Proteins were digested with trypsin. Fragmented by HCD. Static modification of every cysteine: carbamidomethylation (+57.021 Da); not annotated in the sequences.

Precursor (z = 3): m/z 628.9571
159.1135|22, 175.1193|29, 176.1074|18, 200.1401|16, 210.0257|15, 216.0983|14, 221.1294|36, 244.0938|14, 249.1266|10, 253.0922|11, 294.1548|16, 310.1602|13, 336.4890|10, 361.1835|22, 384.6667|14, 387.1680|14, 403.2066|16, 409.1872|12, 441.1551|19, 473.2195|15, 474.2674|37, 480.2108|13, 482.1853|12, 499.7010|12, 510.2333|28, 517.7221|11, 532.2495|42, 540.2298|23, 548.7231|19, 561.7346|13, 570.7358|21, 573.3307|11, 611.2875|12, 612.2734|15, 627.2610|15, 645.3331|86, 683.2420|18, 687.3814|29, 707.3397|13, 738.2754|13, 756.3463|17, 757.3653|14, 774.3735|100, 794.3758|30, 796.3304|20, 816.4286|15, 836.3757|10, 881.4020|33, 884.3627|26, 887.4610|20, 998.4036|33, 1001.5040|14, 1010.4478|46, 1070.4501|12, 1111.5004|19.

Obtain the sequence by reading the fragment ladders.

Precursor at m/z 628.9571 and 3+, hence neutral mass 1883.849 Da.

Take water plus a proton (19.018) as the start and read the y series from the C-terminus:
y1 175.1193: +156.1015 = R
y3 403.2066: +228.0873 = a gap, perhaps M + P, or N + N
y4 532.2495: +129.0429 = E
y5 645.3331: +113.0836 = L/I
y6 774.3735: +129.0404 = E
y7 887.4610: +113.0875 = L/I
y8 1001.5040: +114.0430 = N
Remainder from the last y ion to MH+: 883.35 = unidentified residues

The b ladder begins at 1.007 (a proton) and is read from the N-terminus:
b 441.1551: +440.1478 = unidentified residues
b 540.2298: +99.0747 = V
b 627.2610: +87.0312 = S
b 884.3627: +257.1017 = a gap, perhaps A + W, or C(+57.02) + P, or E + Q
b 998.4036: +114.0409 = N
b 1111.5004: +113.0968 = L/I

These steps get as far as {440.1478}VS{257.1017}NLELE{228.0873}R, leaving the gaps open. Leu and Ile weigh the same, so both are written L.

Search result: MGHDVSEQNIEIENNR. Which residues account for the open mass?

MGHD weighs 440.148, for the gap of 440.1478.
EQ weighs 257.101, for the gap of 257.1017.
NN weighs 228.086, for the gap of 228.0873.
The peptide's calculated mass is 1883.843 Da.

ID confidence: very strong
Peak assignments: 175.1193 y1 +R | 403.2066 y3 +NN | 532.2495 y4 +E | 645.3331 y5 +I | 774.3735 y6 +E | 887.4610 y7 +I | 1001.5040 y8 +N | 441.1551 b4 | 540.2298 b5 +V | 627.2610 b6 +S | 884.3627 b8 +EQ | 998.4036 b9 +N | 499.7010 b9²⁺ | 1111.5004 b10 +I | 409.1872 internal GHDV
Probable co-eluting peptide: FTESSVQSDMK, 2+, precursor 629.79. Ions: 249.1266 b2 | 480.2108 y4 | 707.3397 y6 | 794.3758 y7 | 881.4020 y8 | 1010.4478 y9